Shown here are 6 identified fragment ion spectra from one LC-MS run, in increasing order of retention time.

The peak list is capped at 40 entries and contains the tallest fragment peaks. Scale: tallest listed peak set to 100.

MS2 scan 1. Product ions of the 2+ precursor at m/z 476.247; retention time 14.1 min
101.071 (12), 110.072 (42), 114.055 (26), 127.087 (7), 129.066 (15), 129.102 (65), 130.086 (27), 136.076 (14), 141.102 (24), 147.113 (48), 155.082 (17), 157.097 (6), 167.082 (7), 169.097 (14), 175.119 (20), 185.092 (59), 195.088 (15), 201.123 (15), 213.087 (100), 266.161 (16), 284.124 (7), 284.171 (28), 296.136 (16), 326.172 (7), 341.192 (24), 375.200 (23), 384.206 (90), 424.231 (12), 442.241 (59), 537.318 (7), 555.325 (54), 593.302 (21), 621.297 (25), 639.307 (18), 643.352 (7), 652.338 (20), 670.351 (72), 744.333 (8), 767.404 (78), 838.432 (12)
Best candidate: (ac)-AAPDITGHK [99%]
Chemical formula: C41H66N12O14 | Protein match: Neuroplastin (NPTN, Q9Y639) | Protein's organism: Homo sapiens
Peak labels: immonium H at 110.07, b1 at 114.06, y1-H2O at 129.10, y1-NH3 at 130.09, int AP-CO at 141.10, y1 at 147.11, a2 at 157.10, b2-H2O at 167.08, int AP at 169.10, b2 at 185.09, int GH at 195.09, int PD at 213.09, y2-H2O at 266.16, int APD at 284.12, y2 at 284.17, int TGH at 296.14, int PDI at 326.17, y3 at 341.19, y7-H2O++ at 375.20, y7++ at 384.21, y4-H2O at 424.23, y4 at 442.24, y5-H2O at 537.32, y5 at 555.33, int PDITGH at 621.30, y6-H2O at 652.34, y6 at 670.35, y7 at 767.40

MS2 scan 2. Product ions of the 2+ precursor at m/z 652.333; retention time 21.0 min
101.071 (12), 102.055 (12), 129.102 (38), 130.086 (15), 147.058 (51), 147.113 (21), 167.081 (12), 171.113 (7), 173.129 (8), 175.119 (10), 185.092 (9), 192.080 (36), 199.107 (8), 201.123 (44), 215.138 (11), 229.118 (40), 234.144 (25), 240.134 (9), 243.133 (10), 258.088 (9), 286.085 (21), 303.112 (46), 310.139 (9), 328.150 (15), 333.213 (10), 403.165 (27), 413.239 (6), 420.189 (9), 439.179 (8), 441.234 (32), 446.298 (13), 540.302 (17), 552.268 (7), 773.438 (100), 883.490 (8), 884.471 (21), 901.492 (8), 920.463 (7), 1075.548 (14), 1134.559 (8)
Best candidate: (carb)-VEMQPTELVSK [99%]
Chemical formula: C55H94N14O20S | Protein match: Band 4.1-like protein 2 (EPB41L2, O43491) | Protein's organism: Homo sapiens
Peak labels: immonium Q at 101.07, immonium E at 102.06, y1-H2O at 129.10, y1-NH3 at 130.09, y1 at 147.11, y2 at 234.14, int PTE-H2O at 310.14, int PTE at 328.15, y3 at 333.21, b3 at 403.17, int PTEL at 441.23, y4 at 446.30, int PTELV at 540.30, y7 at 773.44, y8-H2O at 883.49, y8-NH3 at 884.47, y8 at 901.49

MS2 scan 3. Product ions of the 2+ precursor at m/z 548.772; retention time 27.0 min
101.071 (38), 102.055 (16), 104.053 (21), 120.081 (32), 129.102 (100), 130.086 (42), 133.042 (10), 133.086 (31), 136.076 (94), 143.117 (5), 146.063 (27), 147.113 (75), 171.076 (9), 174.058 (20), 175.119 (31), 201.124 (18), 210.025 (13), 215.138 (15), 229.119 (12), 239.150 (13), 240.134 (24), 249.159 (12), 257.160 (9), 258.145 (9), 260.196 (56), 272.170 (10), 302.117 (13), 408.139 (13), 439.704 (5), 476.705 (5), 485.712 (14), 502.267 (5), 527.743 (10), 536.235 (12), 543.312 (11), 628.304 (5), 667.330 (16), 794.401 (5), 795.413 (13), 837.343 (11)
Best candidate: (ac)-MQKYEDIK [99%]
Chemical formula: C48H77N11O16S | Protein match: Neuronal membrane glycoprotein M6-a (GPM6A, P51674) | Protein's organism: Homo sapiens
Peak labels: immonium Q at 101.07, immonium E at 102.06, immonium M at 104.05, y1-H2O at 129.10, y1-NH3 at 130.09, immonium Y at 136.08, a1 at 146.06, y1 at 147.11, b1 at 174.06, int DI-CO at 201.12, int DI at 229.12, int QK at 257.16, y2 at 260.20, b2 at 302.12, int YED at 408.14, int KYED at 536.24, y5 at 667.33, b6 at 837.34

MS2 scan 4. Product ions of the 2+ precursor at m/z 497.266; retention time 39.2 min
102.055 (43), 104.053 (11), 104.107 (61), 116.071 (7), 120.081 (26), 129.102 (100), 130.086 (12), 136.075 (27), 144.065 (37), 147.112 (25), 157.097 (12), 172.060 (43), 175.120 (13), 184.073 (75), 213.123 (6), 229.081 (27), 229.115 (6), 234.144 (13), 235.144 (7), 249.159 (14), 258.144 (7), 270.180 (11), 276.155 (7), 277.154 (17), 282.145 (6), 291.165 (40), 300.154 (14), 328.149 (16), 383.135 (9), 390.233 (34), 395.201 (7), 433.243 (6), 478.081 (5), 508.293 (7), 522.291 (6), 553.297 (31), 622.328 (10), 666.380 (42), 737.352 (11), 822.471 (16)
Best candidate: (ac)-EGVLYVGSK [99%]
Chemical formula: C45H72N10O15
Peak labels: immonium E at 102.06, y1-H2O at 129.10, y1-NH3 at 130.09, immonium Y at 136.08, a1 at 144.07, y1 at 147.11, int GV at 157.10, b1 at 172.06, b2 at 229.08, y2 at 234.14, int GVL at 270.18, y5++ at 277.15, y3 at 291.17, a3 at 300.15, b3 at 328.15, y4 at 390.23, int GVLY at 433.24, y5 at 553.30, y6 at 666.38, y8 at 822.47

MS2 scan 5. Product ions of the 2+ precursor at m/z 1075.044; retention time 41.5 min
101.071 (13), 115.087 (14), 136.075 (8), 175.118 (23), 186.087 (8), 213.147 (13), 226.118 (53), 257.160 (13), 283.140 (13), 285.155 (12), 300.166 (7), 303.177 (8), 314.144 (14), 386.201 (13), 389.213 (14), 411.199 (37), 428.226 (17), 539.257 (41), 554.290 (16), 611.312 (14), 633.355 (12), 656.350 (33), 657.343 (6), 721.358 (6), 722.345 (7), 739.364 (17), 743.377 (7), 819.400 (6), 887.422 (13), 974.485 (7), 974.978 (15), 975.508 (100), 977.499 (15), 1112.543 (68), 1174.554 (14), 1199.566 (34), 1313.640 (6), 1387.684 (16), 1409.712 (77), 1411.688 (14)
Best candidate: LSPQGQQPLSPQSGSPQQQR selected as M+1 [90%]
Chemical formula: C89H146N30O32 | Protein match: Synapsin-3 (SYN3, O14994) | Protein's organism: Homo sapiens
Peak labels: immonium Q at 101.07, y1 at 175.12, int QG at 186.09, int PQ at 226.12, int PQG at 283.14, y2 at 303.18, int QGQ at 314.14, int PQGQ at 411.20, int PQGQQ at 539.26, b6 at 611.31, y5 at 656.35, b7-H2O at 721.36, b7-NH3 at 722.35, b7 at 739.36, y6 at 743.38, b8-NH3 at 819.40, y8 at 887.42, y18++ at 974.49, y10 at 1112.54, y11 at 1199.57, b14-H2O at 1387.68, y13 at 1409.71

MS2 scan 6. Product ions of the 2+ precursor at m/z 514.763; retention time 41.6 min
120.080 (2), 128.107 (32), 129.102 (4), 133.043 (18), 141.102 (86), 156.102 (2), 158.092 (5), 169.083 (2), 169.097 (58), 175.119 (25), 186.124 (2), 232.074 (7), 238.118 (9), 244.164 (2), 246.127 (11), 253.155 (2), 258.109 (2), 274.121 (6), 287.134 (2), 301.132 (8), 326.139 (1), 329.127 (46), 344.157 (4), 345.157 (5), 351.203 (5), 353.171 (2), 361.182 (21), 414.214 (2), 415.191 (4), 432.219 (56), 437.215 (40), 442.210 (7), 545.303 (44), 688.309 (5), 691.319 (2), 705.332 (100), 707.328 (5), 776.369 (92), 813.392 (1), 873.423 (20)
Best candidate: (ac)-IPAC(cam)IAGER [99%]
Chemical formula: C43H73N13O14S
Peak labels: a1 at 128.11, immonium C(cam) at 133.04, int PA-CO at 141.10, b1 at 156.10, y1-NH3 at 158.09, int PA at 169.10, y1 at 175.12, int AC(cam) at 232.07, int C(cam)I-CO at 246.13, b2 at 253.16, int AGE at 258.11, int C(cam)I at 274.12, y2-NH3 at 287.13, int PAC(cam) at 329.13, y3-NH3 at 344.16, int AC(cam)I at 345.16, y6++ at 353.17, y3 at 361.18, y4-NH3 at 415.19, y4 at 432.22, y8++ at 437.22, int PAC(cam)I at 442.21, y5 at 545.30, y6-NH3 at 688.31, y6 at 705.33, y7 at 776.37, y8 at 873.42

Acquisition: Source organism: Homo sapiens. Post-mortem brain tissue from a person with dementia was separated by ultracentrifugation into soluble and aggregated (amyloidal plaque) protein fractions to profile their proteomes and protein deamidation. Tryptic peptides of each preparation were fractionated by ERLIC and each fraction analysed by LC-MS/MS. Proteins were cut into peptides with trypsin. Precursor fragmentation: HCD.